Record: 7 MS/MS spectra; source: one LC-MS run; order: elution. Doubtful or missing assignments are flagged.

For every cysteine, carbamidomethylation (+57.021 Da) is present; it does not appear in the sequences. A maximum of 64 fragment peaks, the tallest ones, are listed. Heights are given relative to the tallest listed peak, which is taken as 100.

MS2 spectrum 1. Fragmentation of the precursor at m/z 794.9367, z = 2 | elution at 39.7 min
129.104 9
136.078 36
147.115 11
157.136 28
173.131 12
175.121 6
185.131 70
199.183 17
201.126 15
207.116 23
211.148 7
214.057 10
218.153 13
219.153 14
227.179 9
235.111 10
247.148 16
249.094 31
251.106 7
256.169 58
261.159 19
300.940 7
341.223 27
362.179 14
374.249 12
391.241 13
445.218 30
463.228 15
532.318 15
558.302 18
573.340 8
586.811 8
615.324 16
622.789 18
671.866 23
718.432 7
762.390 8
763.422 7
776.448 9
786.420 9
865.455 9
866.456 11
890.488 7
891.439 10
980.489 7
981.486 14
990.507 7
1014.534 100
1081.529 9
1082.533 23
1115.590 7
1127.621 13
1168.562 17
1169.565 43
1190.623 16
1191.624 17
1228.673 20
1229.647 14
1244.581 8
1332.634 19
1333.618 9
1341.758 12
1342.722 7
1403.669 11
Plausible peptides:
- FVIGGPQGDSGLTGRK, 0.90
Precursor error: +13.8 ppm; Precursor neutral mass: 1587.859 Da
Fragment annotation:
y1: 147.115
y7: 718.432
y9: 890.488
y11: 1115.590
y11²⁺: 558.302
y12²⁺: 586.811
y13: 1229.647
y13²⁺: 615.324
y14: 1342.722
y14²⁺: 671.866
b2: 247.148
y1-H2O: 129.104
a2: 219.153
precursor-NH3²⁺: 786.420
Probably co-isolated: LAAYSTDYENQIAK (2+), giving b2 185.131, y2 218.153, b3 256.169, y5 573.340, y7 865.455, y9 1081.529, y10 1168.562

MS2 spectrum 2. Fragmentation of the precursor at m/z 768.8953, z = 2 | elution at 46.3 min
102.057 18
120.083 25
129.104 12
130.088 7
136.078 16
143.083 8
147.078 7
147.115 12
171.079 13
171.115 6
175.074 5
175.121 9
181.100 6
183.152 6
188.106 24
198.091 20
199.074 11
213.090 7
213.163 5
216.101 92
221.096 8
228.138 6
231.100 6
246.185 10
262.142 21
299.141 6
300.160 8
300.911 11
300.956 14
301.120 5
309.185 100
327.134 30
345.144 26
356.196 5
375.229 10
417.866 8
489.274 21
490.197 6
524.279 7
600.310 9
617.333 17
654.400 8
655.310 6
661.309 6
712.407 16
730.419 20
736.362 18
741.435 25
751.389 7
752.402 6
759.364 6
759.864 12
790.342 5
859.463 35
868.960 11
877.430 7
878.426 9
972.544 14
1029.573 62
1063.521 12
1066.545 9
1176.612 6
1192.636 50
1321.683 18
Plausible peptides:
- NTEYGLEIQNIDK, 0.99
Precursor error: +19.1 ppm; Precursor neutral mass: 1535.776 Da
Fragment annotation:
y1: 147.115
y2: 262.142
y3: 375.229
y4: 489.274
y5: 617.333
y6: 730.419
y7: 859.463
y8: 972.544
y9: 1029.573
y10: 1192.636
y11: 1321.683
b2: 216.101
b3: 345.144
y1-H2O: 129.104
y1-NH3: 130.088
y5-NH3: 600.310
y6-H2O: 712.407
b2-H2O: 198.091
b2-NH3: 199.074
b3-H2O: 327.134
b4-H2O: 490.197
b7-NH3: 790.342
a2: 188.106
int. GL: 171.115
int. TE-H2O: 213.090
int. YG: 221.096
int. NI: 228.138
int. TE: 231.100
int. GLE: 300.160
int. IQN: 356.196
imm. E: 102.057
imm. Y: 136.078

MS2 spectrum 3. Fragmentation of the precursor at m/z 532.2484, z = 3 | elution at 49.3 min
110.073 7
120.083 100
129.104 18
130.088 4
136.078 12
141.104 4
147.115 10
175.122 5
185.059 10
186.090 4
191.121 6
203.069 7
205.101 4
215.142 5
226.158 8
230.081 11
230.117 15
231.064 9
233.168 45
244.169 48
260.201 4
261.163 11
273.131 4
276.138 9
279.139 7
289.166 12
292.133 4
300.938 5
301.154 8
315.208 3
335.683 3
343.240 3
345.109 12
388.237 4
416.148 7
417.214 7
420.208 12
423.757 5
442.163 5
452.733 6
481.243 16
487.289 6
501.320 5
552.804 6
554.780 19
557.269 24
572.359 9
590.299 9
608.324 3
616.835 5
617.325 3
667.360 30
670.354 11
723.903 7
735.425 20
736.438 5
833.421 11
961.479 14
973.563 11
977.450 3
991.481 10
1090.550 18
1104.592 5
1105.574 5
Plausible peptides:
- DDNAAFGAYLHMGGR, 0.99
Precursor error: +15.0 ppm; Organism: Carnobacterium divergens; Precursor neutral mass: 1593.723 Da
Fragment annotation:
y1: 175.122
y3: 289.166
y4: 420.208
y5: 557.269
y5²⁺: 279.139
y6: 670.354
y6²⁺: 335.683
y7: 833.421
y7²⁺: 417.214
y8²⁺: 452.733
y9: 961.479
y9²⁺: 481.243
y10²⁺: 554.780
y11²⁺: 590.299
b2: 231.064
b3: 345.109
b4: 416.148
a2: 203.069
int. NA: 186.090
int. FG: 205.101
int. DN: 230.081
int. AFG: 276.138
int. GAY: 292.133
imm. H: 110.073
imm. F: 120.083
imm. Y: 136.078

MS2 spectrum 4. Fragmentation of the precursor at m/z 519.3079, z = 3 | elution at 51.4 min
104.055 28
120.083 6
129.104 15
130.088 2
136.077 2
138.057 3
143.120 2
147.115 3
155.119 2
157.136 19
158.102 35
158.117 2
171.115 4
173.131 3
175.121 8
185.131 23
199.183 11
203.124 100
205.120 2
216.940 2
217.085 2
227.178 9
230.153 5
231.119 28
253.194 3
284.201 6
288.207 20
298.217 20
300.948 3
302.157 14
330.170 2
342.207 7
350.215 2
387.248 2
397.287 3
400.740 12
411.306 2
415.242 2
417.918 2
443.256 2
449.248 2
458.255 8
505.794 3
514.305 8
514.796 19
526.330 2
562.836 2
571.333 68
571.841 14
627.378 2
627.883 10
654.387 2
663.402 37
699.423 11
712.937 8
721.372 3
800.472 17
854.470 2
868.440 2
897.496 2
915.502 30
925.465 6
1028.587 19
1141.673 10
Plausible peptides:
- MVAILLDTKGPEIR, 0.99
Precursor error: +13.8 ppm; Precursor neutral mass: 1554.902 Da
Fragment annotation:
y1: 175.121
y2: 288.207
y4: 514.305
y5: 571.333
y6: 699.423
y6²⁺: 350.215
y7: 800.472
y7²⁺: 400.740
y8: 915.502
y8²⁺: 458.255
y9: 1028.587
y9²⁺: 514.796
y10: 1141.673
y11²⁺: 627.883
y12²⁺: 663.402
y13²⁺: 712.937
b2: 231.119
b3: 302.157
b4: 415.242
y8-H2O: 897.496
y8-H2O²⁺: 449.248
y9-H2O²⁺: 505.794
a2: 203.124
a4: 387.248
int. VA-CO: 143.120
int. AI-CO: 157.136
int. VA: 171.115
int. AI: 185.131
int. IL-CO: 199.183
int. DT: 217.085
int. IL: 227.178
int. TK: 230.153
int. VAI: 284.201
int. AIL: 298.217
int. LDT: 330.170
int. LLD: 342.207
int. VAIL: 397.287
int. LLDT: 443.256
imm. M: 104.055

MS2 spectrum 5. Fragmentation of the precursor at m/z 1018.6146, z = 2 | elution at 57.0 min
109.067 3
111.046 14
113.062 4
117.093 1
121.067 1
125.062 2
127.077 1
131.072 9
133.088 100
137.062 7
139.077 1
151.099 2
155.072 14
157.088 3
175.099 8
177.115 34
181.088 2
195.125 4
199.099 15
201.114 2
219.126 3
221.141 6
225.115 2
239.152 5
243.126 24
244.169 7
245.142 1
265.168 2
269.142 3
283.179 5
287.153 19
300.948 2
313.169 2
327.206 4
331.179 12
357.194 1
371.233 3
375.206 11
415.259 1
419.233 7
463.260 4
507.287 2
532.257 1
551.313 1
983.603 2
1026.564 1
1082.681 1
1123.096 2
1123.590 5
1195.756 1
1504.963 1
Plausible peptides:
- FVGNNPVLLVGNKVDLLPK, 0.60
Precursor neutral mass: 2035.215 Da
Fragment annotation:
y2: 244.169
y9: 983.603
y10: 1082.681
y11: 1195.756
y14: 1504.963
b5: 532.257

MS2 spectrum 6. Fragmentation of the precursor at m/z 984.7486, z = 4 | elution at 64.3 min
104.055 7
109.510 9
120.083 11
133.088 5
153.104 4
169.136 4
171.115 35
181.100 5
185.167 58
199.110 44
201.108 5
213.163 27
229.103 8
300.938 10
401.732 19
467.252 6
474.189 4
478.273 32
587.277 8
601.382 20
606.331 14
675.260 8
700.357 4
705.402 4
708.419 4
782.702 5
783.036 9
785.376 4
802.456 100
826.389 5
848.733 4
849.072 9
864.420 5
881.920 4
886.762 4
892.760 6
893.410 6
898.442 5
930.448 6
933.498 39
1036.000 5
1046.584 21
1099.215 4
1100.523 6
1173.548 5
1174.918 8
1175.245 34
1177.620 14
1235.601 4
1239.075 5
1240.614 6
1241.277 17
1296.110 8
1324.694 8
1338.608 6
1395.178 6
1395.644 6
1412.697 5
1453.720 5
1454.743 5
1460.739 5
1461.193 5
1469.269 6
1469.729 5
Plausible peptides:
- VLPVPM[Oxidation]M[Oxidation]NIINGGSHADNSIDFQEFMIMPVGAPSFK, 0.85
Precursor error: +22.5 ppm; Organism: Brochothrix thermosphacta; Precursor neutral mass: 3934.965 Da
Fragment annotation:
y4: 478.273
y6: 606.331
y7: 705.402
y8: 802.456
y8²⁺: 401.732
y9: 933.498
y9²⁺: 467.252
y10: 1046.584
y11: 1177.620
y12: 1324.694
b2: 213.163
a2: 185.167
int. MP-CO: 201.108
int. MP: 229.103
imm. M: 104.055
imm. F: 120.083

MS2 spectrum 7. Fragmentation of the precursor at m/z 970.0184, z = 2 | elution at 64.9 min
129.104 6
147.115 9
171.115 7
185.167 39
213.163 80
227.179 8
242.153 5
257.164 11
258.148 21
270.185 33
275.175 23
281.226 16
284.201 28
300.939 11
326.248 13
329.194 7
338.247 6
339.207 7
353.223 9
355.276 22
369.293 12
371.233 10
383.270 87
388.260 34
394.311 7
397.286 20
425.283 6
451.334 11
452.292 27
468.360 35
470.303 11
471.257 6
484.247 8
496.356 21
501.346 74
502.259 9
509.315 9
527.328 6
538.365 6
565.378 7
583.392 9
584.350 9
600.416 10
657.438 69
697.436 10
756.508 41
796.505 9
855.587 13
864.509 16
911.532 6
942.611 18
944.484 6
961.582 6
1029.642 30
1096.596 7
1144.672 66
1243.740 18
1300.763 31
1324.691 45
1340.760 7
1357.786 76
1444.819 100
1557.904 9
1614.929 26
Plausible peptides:
- TTELGIPMPEIWLEPGR, 0.60
Precursor neutral mass: 1938.022 Da
Fragment annotation:
y3: 329.194
y9: 1096.596
y11: 1324.691
b5: 502.259
b5-H2O: 484.247

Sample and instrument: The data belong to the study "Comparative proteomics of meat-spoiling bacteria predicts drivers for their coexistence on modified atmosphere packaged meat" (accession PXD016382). The sample: material: bacterial cells; medium: meat simulation medium; time: exponential growth phase. The digestion used trypsin. Recorded with HCD fragmentation (instrument: Q Exactive HF-X).